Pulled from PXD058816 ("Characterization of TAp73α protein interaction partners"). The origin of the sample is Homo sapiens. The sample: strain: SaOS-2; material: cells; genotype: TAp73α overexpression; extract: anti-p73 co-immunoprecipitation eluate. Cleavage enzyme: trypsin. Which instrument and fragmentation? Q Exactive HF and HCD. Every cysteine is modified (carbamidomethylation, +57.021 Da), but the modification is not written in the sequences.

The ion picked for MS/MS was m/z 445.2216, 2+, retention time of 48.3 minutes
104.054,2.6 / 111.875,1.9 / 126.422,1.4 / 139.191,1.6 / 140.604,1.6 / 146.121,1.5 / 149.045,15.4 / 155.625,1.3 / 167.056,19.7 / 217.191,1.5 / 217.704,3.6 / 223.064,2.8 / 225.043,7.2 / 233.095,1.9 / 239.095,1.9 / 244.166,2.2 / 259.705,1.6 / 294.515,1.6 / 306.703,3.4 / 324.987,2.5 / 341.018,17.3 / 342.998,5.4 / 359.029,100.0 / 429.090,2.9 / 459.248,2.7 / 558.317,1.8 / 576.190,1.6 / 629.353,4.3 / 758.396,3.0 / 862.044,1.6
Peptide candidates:
1) MEAVHFR (fairly confident, 85%)
2) anything else (doubtful, 15%)
Modified residues: none
Chemical formula: C39H60N12O10S
Calculated mass: 888.4276 Da
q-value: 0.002
Source protein: Tumor protein p73 (TP73, O15350)
Measured neutral mass: 888.429 Da
Residues the ladder does not order: H5-R7
Peak labels: 104.054 [immonium M]; 233.095 [a2]; 459.248 [y3]; 558.317 [y4]; 629.353 [y5]; 758.396 [y6]